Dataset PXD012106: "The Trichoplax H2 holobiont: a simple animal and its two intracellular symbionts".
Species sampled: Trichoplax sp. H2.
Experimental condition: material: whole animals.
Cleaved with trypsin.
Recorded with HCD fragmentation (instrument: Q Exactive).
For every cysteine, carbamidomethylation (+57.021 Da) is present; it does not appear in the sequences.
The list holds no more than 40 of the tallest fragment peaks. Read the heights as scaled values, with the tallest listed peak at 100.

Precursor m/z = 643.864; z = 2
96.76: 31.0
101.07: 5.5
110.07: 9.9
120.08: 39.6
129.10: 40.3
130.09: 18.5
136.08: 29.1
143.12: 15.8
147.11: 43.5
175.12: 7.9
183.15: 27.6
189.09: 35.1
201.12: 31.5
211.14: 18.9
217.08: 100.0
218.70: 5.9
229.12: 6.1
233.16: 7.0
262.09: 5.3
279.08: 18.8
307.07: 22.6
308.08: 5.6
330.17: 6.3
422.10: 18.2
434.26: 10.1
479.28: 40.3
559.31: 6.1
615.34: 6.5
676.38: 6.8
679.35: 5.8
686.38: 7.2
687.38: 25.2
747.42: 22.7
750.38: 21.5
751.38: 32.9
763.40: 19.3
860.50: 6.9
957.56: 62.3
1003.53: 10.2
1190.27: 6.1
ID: SEIPLALESLSK
Chance of being right: 0.99
Close rivals: none
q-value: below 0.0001; From protein: Ran-GTPase activating protein 1 C-terminal domain-containing protein (TRIADDRAFT_56415, B3RY26); Location: 93-104; Precursor neutral mass: 1285.713 Da
Annotated peaks: 147.11 [y1], 434.26 [y4], 676.38 [y6], 747.42 [y7], 860.50 [y8], 957.56 [y9], 479.28 [y9(2+)], 217.08 [b2], 330.17 [b3], 129.10 [y1-18], 130.09 [y1-17], 189.09 [a2], 183.15 [IP-28 internal], 201.12 [SL internal], 211.14 [IP internal]